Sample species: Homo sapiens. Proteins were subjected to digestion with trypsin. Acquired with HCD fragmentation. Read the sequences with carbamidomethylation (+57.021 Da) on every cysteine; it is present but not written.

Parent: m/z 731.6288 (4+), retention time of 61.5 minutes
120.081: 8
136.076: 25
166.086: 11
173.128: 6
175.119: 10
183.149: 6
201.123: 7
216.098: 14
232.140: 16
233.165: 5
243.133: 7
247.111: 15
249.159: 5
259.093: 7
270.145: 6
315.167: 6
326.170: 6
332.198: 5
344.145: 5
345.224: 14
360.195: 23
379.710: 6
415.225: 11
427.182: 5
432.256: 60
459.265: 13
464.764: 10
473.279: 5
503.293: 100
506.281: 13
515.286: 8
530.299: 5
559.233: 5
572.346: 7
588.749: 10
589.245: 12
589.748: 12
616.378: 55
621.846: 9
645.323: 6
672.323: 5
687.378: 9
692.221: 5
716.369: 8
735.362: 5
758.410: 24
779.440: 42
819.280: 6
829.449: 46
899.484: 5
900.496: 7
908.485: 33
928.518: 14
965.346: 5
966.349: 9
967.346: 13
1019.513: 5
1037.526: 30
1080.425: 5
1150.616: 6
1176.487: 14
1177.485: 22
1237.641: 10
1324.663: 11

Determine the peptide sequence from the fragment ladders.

Converting the precursor at m/z 731.6288 (4+) to neutral mass gives 2922.486 Da.

y ions in order from the C-terminus, measured from water plus a proton (19.018):
y1 175.119: +156.101 = R
y2 232.140: +57.021 = G
y3 345.224: +113.084 = L/I
y4 432.256: +87.032 = S
y5 503.293: +71.037 = A
y6 616.378: +113.085 = L/I
y7 779.440: +163.062 = Y
y8 908.485: +129.045 = E
y9 1037.526: +129.041 = E
y10 1150.616: +113.090 = L/I
y11 1237.641: +87.025 = S
y12 1324.663: +87.022 = S
From: last y ion; to: whole peptide (MH+); difference: 1598.83 = a gap, left open

Take a proton (1.007) as the start and read the b series from the N-terminus:
b2 247.111: +246.104 = a gap that may be M(+15.99) + V (this step gives no order)
b3 360.195: +113.084 = L/I
b4 459.265: +99.070 = V
b5 572.346: +113.081 = L/I
b6 687.378: +115.032 = D
b7 758.410: +71.032 = A
b8 829.449: +71.039 = A
b9 928.518: +99.069 = V

b 928.518 plus y 1324.663 differs from the neutral mass plus two protons by 671.32 = a gap, left open

Partial sequence: [gap 246.104]LVLDAAV[gap 671.32]SSLEEYLASLGR. L is written for L/I.

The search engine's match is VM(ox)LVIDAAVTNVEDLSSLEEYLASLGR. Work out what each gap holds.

246.104: VM(ox), 246.104 by calculation
671.32: TNVEDL, 671.313 by calculation
The whole peptide comes to 2922.490 Da, against 2922.486 measured.

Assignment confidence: near certain, 99%
Ion assignments:
175.119: y1
232.140: y2
345.224: y3
432.256: y4
503.293: y5
616.378: y6
779.440: y7
908.485: y8
1037.526: y9
1150.616: y10
1237.641: y11
1324.663: y12
247.111: b2
360.195: b3
459.265: b4
572.346: b5
687.378: b6
758.410: b7
829.449: b8
928.518: b9
415.225: y4-17
1019.513: y9-18
332.198: a3
173.128: internal VT-28
201.123: internal VT
216.098: internal TN
243.133: internal LE
259.093: internal EE
315.167: internal VTN
344.145: internal VED
473.279: internal M(ox)LVI
136.076: immonium Y